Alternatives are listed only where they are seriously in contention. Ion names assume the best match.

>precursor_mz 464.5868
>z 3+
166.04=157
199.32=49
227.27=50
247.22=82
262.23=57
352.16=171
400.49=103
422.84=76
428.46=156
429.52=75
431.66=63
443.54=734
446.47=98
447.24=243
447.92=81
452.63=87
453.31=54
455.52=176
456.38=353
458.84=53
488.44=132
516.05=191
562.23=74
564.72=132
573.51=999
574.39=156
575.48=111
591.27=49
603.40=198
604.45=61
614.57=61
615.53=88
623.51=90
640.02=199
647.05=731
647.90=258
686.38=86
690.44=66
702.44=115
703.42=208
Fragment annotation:
262.23  y(2) +DK
488.44  y(4) +LI
603.40  y(5) +D
702.44  y(6) +V
352.16  y(6)^2
516.05  y(9)^2 +SLK
573.51  y(10)^2 +D
647.05  y(11)^2 +M[+15.9949]
247.22  b(2) +VM[+15.9949]
562.23  b(5) +DSL
690.44  b(6) +K
452.63  b(8)^2 +VD
623.51  b(11)^2 +LID
614.57  b(11)-18^2
458.84  p-18^3
604.45  y(5) isotope
Shortlist:
  VM[+15.9949]DSLKVDLIDK - 99%
Modified residues: oxidation on M2; Formula: C60H106N14O21S; Theoretical neutral mass: 1390.7378 Da; Mass error: +0.6 ppm; Matched intensity: 46%; Bond coverage: 9 of 11; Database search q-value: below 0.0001; Stretches of unproven order: S4-L5

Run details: The study covers Bathymodiolus thermophilus and Bathymodiolus azoricus. Recorded for this sample: material: gill tissue. Digestion enzyme: trypsin. Fragment masses are of low resolution, good to about 0.5 m/z.